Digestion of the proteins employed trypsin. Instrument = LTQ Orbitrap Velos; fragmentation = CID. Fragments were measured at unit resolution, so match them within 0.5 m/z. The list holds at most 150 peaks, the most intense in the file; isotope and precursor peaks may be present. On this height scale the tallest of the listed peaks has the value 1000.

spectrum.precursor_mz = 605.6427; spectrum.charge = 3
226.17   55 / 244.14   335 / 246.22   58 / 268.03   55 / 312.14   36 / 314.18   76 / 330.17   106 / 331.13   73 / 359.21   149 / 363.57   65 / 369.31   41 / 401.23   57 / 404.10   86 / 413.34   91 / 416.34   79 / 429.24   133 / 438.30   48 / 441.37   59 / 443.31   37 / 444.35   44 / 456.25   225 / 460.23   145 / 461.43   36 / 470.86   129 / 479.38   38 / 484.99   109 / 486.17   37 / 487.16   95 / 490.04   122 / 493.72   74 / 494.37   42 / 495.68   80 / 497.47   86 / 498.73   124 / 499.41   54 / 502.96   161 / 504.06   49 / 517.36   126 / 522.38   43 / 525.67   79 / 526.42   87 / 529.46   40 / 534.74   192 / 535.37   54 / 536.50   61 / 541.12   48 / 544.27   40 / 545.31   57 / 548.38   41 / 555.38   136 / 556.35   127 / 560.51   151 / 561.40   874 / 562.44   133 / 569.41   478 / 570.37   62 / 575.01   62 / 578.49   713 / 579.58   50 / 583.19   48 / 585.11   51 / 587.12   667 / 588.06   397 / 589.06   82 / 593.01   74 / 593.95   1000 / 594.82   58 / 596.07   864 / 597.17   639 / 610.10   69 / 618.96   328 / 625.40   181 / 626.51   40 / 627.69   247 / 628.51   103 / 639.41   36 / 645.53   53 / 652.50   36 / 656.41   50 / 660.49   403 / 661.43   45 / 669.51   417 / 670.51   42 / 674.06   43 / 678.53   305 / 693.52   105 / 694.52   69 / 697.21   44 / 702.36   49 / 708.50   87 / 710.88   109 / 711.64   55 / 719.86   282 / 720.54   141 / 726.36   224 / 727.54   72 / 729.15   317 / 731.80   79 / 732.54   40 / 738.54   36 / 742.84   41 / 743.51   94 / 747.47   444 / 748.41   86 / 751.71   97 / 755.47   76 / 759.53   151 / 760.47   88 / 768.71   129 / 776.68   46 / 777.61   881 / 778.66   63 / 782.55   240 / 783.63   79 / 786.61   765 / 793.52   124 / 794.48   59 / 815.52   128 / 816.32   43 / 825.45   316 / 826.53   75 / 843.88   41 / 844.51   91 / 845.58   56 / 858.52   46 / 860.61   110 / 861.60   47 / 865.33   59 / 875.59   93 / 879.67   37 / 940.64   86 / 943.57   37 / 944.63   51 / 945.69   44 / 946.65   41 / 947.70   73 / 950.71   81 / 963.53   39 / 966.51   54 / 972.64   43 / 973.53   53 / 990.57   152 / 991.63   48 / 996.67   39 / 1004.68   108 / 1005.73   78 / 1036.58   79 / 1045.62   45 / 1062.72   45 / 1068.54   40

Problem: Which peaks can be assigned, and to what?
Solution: 244.14 [y(2)], 359.21 [y(3)], 460.23 [y(4)], 561.40 [y(5)], 660.49 [y(6)], 747.47 [y(7)], 875.59 [y(8)], 990.57 [y(9)], 596.07 [y(11)²⁺], 751.71 [y(14)²⁺], 815.52 [y(15)²⁺], 314.18 [b(3)], 526.42 [b(5)], 625.40 [b(6)], 726.36 [b(7)], 825.45 [b(8)], 413.34 [b(8)²⁺], 940.64 [b(9)], 470.86 [b(9)²⁺], 1068.54 [b(10)], 534.74 [b(10)²⁺], 578.49 [b(11)²⁺], 678.53 [b(13)²⁺], 729.15 [b(14)²⁺], 786.61 [b(15)²⁺], 708.50 [b(7)-H2O], 569.41 [b(11)-H2O²⁺], 618.96 [b(12)-H2O²⁺], 669.51 [b(13)-H2O²⁺], 777.61 [b(15)-H2O²⁺], 562.44 [y(5) isotope], 626.51 [b(6) isotope], 661.43 [y(6) isotope], 727.54 [b(7) isotope], 748.41 [y(7) isotope], 826.53 [b(8) isotope], 991.63 [y(9) isotope]

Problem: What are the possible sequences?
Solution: KGQPDVTVDQSVTTDPK
Probability correct: 99%